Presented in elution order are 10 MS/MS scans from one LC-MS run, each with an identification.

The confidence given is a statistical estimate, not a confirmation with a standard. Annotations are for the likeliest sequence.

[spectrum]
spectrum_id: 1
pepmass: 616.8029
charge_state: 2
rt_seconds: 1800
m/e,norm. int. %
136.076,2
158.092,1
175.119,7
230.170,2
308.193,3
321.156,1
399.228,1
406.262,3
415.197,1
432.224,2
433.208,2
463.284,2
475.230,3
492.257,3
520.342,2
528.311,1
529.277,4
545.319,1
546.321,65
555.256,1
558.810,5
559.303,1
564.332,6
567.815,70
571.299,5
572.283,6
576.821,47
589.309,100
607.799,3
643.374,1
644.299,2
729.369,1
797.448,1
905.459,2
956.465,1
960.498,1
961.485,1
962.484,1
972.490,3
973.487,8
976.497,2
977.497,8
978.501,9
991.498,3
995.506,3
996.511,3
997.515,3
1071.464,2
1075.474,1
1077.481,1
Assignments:
imm. Y 136.076
y1-NH3+ 158.092
y1+ 175.119
y2-NH3+ 321.156
b1+ 406.262
int(PPGY) 415.197
b2+ 463.284
y4-NH3+ 475.230
y4+ 492.257
b3-H3PO4+ 546.321
precursor-H3PO4++ 567.815
y5-NH3+ 572.283
y5+ 589.309
precursor-H2O++ 607.799
b4-H3PO4+ 643.374
b3+ 644.299
y7-H3PO4+ 729.369
b6-H3PO4+ 797.448
Leading candidate: [TMTpro]-TGT[Phospho]PPGYR - 99%
Molecular formula: C45[13C]7H83N12[15N]2O18P
Calculated monoisotopic mass: 1231.5923 Da
Bonds covered: 5 of 7
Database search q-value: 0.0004
Protein match: Atrophin-1 (ATN1, P54259)
Taxon: Homo sapiens
Order not fixed by the main ion series: P5-Y7

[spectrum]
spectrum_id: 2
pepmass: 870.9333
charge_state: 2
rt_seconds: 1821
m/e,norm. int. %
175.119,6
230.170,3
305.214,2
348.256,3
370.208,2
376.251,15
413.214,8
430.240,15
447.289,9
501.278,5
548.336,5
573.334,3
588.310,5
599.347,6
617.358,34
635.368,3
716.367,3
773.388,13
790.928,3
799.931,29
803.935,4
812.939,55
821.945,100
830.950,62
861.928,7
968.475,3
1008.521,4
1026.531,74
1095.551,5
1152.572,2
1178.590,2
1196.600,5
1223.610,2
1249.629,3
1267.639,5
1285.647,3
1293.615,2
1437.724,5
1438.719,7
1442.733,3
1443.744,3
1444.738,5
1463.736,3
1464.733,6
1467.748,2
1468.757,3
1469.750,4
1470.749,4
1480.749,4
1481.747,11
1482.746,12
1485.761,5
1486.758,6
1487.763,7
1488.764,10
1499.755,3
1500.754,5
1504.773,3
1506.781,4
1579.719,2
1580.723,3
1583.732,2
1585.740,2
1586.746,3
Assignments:
y1+ 175.119
cleaved tag 305.214
a1+ 348.256
b1+ 376.251
y4-NH3+ 413.214
y4+ 430.240
b2+ 447.289
y5+ 501.278
b3+ 548.336
y6+ 588.310
b4-H3PO4+ 617.358
y7+ 716.367
y8+ 773.388
precursor-H3PO4++ 821.945
precursor-H2O++ 861.928
b7+ 968.475
y11-H2O+ 1008.521
y11+ 1026.531
y12-H3PO4+ 1095.551
y13-H3PO4+ 1196.600
y14-H3PO4+ 1267.639
b11-H2O+ 1293.615
b14-H3PO4+ 1468.757
b14-H3PO4+ isotope 1469.750
b14-H3PO4+ 2nd isotope 1470.749
Leading candidate: [TMTpro]-AATS[Phospho]PGVGQSAPGTR - 99%
Molecular formula: C63[13C]7H119N20[15N]2O27P
Calculated monoisotopic mass: 1739.8528 Da
Bonds covered: 10 of 14
Protein match: Protein Jade-1 (JADE1, Q6IE81)
Taxon: Homo sapiens
Order not fixed by the main ion series: P5-V7, P12-T14

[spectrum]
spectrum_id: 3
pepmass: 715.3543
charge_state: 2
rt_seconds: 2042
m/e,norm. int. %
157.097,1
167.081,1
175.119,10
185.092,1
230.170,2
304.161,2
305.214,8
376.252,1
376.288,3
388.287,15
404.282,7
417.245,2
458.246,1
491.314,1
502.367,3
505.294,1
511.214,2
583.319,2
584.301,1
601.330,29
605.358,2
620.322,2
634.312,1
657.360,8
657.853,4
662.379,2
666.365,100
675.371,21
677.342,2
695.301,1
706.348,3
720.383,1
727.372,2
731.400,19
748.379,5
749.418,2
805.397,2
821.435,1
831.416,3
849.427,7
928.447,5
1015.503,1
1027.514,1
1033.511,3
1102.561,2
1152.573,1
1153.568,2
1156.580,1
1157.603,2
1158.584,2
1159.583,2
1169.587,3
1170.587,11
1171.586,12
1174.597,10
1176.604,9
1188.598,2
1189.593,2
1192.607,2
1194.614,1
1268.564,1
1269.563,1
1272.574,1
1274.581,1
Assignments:
int(PS-CO) 157.097
int(PS-H2O) 167.081
y1+ 175.119
int(PS) 185.092
y2+ 304.161
cleaved tag 305.214
a1+ 376.288
b1+ 404.282
y3+ 417.245
b2+ 491.314
y5-H2O+ 583.319
y5-NH3+ 584.301
y5+ 601.330
b3+ 605.358
b4+ 662.379
precursor-H3PO4++ 666.365
precursor-H2O++ 706.348
y7-H3PO4+ 727.372
b5-H3PO4+ 731.400
y9-H3PO4+ 928.447
b9-H3PO4+ 1157.603
Leading candidate: [TMTpro]-VSNGS[Phospho]PSLER - 99%
Molecular formula: C50[13C]7H98N15[15N]2O23P
Calculated monoisotopic mass: 1428.6935 Da
Bonds covered: 8 of 9
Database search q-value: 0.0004
Protein match: Cyclin-dependent kinase inhibitor 1B (CDKN1B, P46527)
Taxon: Homo sapiens
Order not fixed by the main ion series: P6-S7

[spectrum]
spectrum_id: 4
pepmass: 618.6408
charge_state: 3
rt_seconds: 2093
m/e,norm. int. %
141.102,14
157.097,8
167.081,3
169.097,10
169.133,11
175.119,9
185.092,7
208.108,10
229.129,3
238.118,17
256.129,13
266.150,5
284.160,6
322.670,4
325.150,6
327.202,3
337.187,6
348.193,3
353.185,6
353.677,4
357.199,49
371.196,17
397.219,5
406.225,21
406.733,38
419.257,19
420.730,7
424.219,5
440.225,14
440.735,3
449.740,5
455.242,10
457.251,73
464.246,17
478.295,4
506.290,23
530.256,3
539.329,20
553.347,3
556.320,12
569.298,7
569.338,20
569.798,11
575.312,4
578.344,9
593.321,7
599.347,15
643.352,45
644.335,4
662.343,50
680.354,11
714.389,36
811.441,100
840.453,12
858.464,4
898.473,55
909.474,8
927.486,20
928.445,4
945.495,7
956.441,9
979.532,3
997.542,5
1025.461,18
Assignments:
int(PA-CO) 141.102
int(SP-CO) 157.097
int(SP-H2O) 167.081
int(PA) 169.097
y1+ 175.119
int(SP) 185.092
y4++ 229.129
int(SPA-H2O) 238.118
int(SPA) 256.129
int(PVS-H2O) 266.150
int(PVS) 284.160
y8-H2O++ 397.219
y8++ 406.225
b1+ 419.257
y4-NH3+ 440.225
y9-H2O++ 440.735
y9++ 449.740
y4+ 457.251
a2+ 478.295
b2+ 506.290
y5+ 556.320
b3-H2O+ 575.312
b3+ 593.321
y6+ 643.352
b4-H3PO4+ 662.343
y7+ 714.389
y8+ 811.441
b6-H3PO4+ 858.464
y9+ 898.473
a6+ 928.445
b7-H3PO4+ 945.495
b6+ 956.441
y10-H2O+ 979.532
y10+ 997.542
b7-H2O+ 1025.461
Leading candidate: [TMTpro]-NSSS[Phospho]PVSPASVPGQR - 98%
Molecular formula: C68[13C]7H126N21[15N]2O29P
Calculated monoisotopic mass: 1852.9005 Da
Bonds covered: 11 of 14
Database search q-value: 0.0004
Protein match: Probable E3 ubiquitin-protein ligase IRF2BPL (IRF2BPL, Q9H1B7)
Taxon: Homo sapiens
Order not fixed by the main ion series: S4-P5, P12-Q14

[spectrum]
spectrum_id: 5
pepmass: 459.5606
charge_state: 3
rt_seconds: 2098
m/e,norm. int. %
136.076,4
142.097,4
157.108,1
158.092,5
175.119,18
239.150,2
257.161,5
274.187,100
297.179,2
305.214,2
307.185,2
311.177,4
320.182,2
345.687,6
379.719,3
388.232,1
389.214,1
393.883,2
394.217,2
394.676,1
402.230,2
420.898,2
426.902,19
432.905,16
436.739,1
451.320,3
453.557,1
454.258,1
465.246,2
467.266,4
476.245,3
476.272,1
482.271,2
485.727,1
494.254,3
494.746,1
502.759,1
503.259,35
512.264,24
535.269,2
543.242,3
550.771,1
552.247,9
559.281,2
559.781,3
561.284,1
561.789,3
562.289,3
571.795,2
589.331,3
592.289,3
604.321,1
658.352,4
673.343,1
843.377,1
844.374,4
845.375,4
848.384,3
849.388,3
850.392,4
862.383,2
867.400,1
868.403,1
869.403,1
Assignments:
y1-H2O+ 157.108
y1-NH3+ 158.092
y1+ 175.119
y2-NH3+ 257.161
y2+ 274.187
cleaved tag 305.214
b2++ 311.177
b3-H3PO4++ 345.687
y3+ 389.214
b3++ 394.676
b4-H3PO4++ 402.230
precursor-H3PO4+++ 426.902
precursor-H2O+++ 453.557
b1+ 465.246
y4+ 476.245
b5-H2O++ 485.727
b6-H3PO4++ 503.259
b6-H2O++ 543.242
b6++ 552.247
y5+ 589.331
b2-NH3+ 604.321
y6-H3PO4+ 658.352
Leading candidate: [TMTpro]-C[Carbamidomethyl]RS[Phospho]LSDVR - 99%
Molecular formula: C46[13C]7H95N16[15N]2O20PS
Calculated monoisotopic mass: 1375.6604 Da
Bonds covered: 7 of 7
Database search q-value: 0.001
Protein match: Proline-rich transmembrane protein 3 (PRRT3, Q5FWE3)
Taxon: Homo sapiens
Order not fixed by the main ion series: none

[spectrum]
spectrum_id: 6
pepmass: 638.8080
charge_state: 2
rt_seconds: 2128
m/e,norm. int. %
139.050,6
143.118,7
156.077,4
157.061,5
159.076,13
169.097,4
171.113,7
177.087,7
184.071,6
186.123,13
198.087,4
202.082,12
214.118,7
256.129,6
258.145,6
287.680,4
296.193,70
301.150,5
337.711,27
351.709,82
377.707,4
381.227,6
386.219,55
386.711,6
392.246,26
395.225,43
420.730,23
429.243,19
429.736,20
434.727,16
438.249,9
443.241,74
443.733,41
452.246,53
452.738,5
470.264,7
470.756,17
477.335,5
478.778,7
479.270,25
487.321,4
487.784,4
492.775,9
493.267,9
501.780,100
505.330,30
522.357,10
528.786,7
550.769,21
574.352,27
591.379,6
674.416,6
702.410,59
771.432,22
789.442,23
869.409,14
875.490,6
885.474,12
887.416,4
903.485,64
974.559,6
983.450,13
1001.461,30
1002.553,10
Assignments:
y2-H2O+ 159.076
y2+ 177.087
y3-H2O+ 258.145
int(SNV) 301.150
b1+ 392.246
a2+ 477.335
b2-H2O+ 487.321
b2+ 505.330
b3-H3PO4+ 574.352
b4-H3PO4+ 702.410
b5-H3PO4+ 789.442
b5-H2O+ 869.409
b5+ 887.416
b6-H3PO4+ 903.485
b6-H2O+ 983.450
b6+ 1001.461
b7-H3PO4+ 1002.553
Leading candidate: [TMTpro]-SLS[Phospho]QSNVAS - 99%
Molecular formula: C43[13C]7H87N12[15N]2O22P
Calculated monoisotopic mass: 1275.6033 Da
Bonds covered: 5 of 8
Protein match: Adenylate cyclase type 2 (ADCY2, Q08462)
Taxon: Homo sapiens
Order not fixed by the main ion series: S3-S5, A8-S9

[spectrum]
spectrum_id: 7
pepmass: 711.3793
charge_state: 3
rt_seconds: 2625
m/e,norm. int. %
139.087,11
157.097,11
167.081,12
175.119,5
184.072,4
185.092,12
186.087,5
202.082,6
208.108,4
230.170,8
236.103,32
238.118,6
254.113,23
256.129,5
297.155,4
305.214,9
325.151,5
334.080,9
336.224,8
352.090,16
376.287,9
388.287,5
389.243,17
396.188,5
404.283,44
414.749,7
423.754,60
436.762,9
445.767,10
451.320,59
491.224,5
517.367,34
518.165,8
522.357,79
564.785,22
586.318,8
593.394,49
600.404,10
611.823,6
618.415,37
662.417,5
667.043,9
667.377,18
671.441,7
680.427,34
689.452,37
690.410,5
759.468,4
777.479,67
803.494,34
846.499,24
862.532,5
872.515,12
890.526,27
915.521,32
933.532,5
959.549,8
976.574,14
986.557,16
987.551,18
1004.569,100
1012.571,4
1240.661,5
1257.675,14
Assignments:
int(PS-CO) 157.097
int(PS-H2O) 167.081
int(NS-H2O) 184.072
int(PS) 185.092
int(AN) 186.087
int(NS) 202.082
int(PSA-H2O) 238.118
int(PSA) 256.129
cleaved tag 305.214
int(PSS[Phospho]-H2O) 334.080
int(PSS[Phospho]) 352.090
a1+ 376.287
y5++ 389.243
b1+ 404.283
y6-H3PO4++ 423.754
y1+ 451.320
b2+ 517.367
y2+ 522.357
y8++ 564.785
y3+ 593.394
b3-H2O+ 600.404
b3+ 618.415
y4-H2O+ 662.417
b4-H2O+ 671.441
y4+ 680.427
b4+ 689.452
y5-H2O+ 759.468
y5+ 777.479
b5+ 803.494
y6-H3PO4+ 846.499
a6+ 862.532
b6-H2O+ 872.515
b6+ 890.526
y7-H3PO4+ 933.532
a7+ 976.574
b7-H2O+ 986.557
b7-NH3+ 987.551
b7+ 1004.569
b10-H3PO4+ 1257.675
Leading candidate: [TMTpro]-VLTANSNPSS[Phospho]PSAAK[TMTpro] - 90%; alternatively [TMTpro]-VLTANSNPS[Phospho]SPSAAK[TMTpro] - 5%
These differ only in where the modification sits.
Molecular formula: C76[13C]14H153N20[15N]4O32P
Calculated monoisotopic mass: 2131.1171 Da
Bonds covered: 12 of 14
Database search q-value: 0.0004
Protein match: MRG/MORF4L-binding protein (MRGBP, Q9NV56)
Taxon: Homo sapiens
Order not fixed by the main ion series: P8-S10

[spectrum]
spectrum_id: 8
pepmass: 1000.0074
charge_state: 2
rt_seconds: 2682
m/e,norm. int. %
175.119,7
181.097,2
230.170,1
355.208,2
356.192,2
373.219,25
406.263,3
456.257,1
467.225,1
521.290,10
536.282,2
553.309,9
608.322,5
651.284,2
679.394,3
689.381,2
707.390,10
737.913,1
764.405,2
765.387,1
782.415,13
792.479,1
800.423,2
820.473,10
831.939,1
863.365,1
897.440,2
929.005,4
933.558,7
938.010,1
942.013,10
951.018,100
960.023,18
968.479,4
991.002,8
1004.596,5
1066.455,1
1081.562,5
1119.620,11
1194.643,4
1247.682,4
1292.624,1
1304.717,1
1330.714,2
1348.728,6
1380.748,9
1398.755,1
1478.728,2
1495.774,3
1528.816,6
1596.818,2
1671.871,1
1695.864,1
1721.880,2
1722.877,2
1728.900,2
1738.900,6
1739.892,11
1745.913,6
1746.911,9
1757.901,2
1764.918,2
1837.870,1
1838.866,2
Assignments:
y1+ 175.119
y3-H2O+ 355.208
y3-NH3+ 356.192
y3+ 373.219
b1+ 406.263
y4-H3PO4+ 456.257
b2+ 521.290
y5-H3PO4+ 553.309
b3+ 608.322
y5+ 651.284
a4+ 679.394
b4-H2O+ 689.381
b4+ 707.390
y7-H3PO4+ 782.415
a5+ 792.479
b5+ 820.473
y7-NH3+ 863.365
y8-H3PO4+ 897.440
b6+ 933.558
precursor-H3PO4++ 951.018
y9-H3PO4+ 968.479
precursor-H2O++ 991.002
b7+ 1004.596
y9+ 1066.455
y10-H3PO4+ 1081.562
b8+ 1119.620
y11-H3PO4+ 1194.643
b9+ 1247.682
y11+ 1292.624
b10-H2O+ 1330.714
b10+ 1348.728
y13-H3PO4+ 1380.748
y13+ 1478.728
y14-H3PO4+ 1495.774
b12-H3PO4+ 1528.816
Leading candidate: [TMTpro]-TDSVIIADQTPT[Phospho]PTR - 99%
Molecular formula: C76[13C]7H141N20[15N]2O32P
Calculated monoisotopic mass: 1997.9995 Da
Bonds covered: 12 of 14
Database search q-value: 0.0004
Protein match: Cyclic AMP-dependent transcription factor ATF-7 (ATF7, P17544)
Taxon: Homo sapiens
Order not fixed by the main ion series: P11-T12, P13-T14

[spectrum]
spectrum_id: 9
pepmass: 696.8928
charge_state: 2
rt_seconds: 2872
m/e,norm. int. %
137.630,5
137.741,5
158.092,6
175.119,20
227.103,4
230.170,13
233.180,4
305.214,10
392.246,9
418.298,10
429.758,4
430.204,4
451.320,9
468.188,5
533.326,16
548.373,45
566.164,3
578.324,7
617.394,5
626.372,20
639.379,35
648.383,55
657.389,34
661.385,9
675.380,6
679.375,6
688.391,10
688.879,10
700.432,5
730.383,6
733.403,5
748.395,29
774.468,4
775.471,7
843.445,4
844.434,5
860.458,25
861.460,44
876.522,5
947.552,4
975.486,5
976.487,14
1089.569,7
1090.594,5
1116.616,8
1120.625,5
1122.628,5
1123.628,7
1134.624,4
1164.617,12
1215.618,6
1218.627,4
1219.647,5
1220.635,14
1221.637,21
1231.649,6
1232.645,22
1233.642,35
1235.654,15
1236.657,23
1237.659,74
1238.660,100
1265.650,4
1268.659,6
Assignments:
y1-NH3+ 158.092
y1+ 175.119
cleaved tag 305.214
b1+ 418.298
y4-NH3+ 430.204
b2+ 533.326
b3+ 661.385
b4+ 774.468
y8+ 860.458
y9+ 975.486
Leading candidate: [TMTpro]-LDQLTANSAR - 90%
Molecular formula: C52[13C]7H102N16[15N]2O20
Calculated monoisotopic mass: 1391.7693 Da
Bonds covered: 5 of 9
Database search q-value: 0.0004
Protein match: Glial fibrillary acidic protein (GFAP, P14136)
Taxon: Homo sapiens
Order not fixed by the main ion series: T5-A9

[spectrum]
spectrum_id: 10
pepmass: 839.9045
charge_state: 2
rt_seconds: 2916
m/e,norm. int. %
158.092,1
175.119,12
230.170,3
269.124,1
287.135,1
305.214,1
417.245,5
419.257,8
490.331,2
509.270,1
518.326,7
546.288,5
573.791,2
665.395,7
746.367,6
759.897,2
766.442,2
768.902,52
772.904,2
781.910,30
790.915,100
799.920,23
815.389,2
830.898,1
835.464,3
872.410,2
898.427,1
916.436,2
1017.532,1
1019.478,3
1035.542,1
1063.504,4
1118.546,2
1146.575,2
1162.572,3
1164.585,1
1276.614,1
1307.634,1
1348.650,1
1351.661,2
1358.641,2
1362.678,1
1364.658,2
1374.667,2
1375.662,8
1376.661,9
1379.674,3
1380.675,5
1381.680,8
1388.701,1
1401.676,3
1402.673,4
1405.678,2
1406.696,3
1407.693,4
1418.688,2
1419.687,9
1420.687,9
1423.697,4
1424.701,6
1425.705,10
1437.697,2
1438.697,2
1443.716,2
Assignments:
y1-NH3+ 158.092
y1+ 175.119
y2-NH3+ 287.135
cleaved tag 305.214
y3+ 417.245
b1+ 419.257
a2+ 490.331
b2+ 518.326
y4+ 546.288
b3+ 665.395
y6+ 746.367
b4+ 766.442
precursor-H3PO4++ 790.915
y7-H3PO4+ 815.389
precursor-H2O++ 830.898
b5-H3PO4+ 835.464
y8-H3PO4+ 916.436
b7-H3PO4+ 1035.542
y9-H3PO4+ 1063.504
y10-H3PO4+ 1162.572
b8-H3PO4+ 1164.585
Leading candidate: [TMTpro]-NVFTS[Phospho]AEELER - 99%
Molecular formula: C63[13C]7H113N16[15N]2O27P
Calculated monoisotopic mass: 1677.7936 Da
Bonds covered: 8 of 10
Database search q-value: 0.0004
Order not fixed by the main ion series: A6-E7, L9-E10

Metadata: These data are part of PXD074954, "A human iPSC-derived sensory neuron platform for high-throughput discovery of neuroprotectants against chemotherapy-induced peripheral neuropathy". Sample: Homo sapiens. The sample: run type: fraction series; extract: Fe-NTA phosphopeptide enrichment; fraction: 21. The digesting enzyme was trypsin. Instrument and fragmentation method: Orbitrap Ascend, HCD.